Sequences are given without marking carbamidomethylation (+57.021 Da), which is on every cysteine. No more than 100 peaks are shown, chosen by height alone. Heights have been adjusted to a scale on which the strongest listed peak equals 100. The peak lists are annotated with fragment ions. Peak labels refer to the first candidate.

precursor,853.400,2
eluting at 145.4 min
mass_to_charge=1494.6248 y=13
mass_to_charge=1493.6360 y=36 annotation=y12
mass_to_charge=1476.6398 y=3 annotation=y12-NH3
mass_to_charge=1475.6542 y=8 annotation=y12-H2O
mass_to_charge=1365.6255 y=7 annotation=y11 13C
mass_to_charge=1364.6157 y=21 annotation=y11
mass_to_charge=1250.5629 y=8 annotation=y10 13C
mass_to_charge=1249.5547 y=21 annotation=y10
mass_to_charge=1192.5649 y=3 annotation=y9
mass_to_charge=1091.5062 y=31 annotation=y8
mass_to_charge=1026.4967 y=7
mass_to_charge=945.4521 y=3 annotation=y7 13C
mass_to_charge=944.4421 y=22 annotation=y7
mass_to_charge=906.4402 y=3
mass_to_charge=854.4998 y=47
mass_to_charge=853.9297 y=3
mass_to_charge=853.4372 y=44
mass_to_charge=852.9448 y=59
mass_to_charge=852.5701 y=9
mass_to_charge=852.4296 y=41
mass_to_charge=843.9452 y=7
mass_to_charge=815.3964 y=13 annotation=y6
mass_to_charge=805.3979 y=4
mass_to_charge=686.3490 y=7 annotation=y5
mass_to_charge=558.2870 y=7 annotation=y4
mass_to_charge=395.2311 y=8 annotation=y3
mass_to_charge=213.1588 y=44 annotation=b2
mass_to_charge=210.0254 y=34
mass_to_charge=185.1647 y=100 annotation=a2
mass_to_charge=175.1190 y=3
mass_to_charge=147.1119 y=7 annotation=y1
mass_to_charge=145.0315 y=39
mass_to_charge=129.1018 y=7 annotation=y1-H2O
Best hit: LVEDGTFEEQYTFK - 99%
Calculated mass: 1704.7883 Da | Explained intensity: 53% | Bond coverage: 11 of 13 | Protein: Uncharacterized protein (PP_5467, A0A140FW16) | Position in protein: 369-382 | Observed mass: 1704.785 Da

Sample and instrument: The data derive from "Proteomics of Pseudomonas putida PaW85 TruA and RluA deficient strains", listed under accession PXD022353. The sample comes from Pseudomonas putida KT2440. Recorded for this sample: strain: PaW85 (KT2440 isogenic); material: whole cells; genotype: rluA deletion; medium: M9 glucose + casamino acids; time: mid-log phase. Proteins were cut into peptides with trypsin. Which instrument? LTQ Orbitrap XL.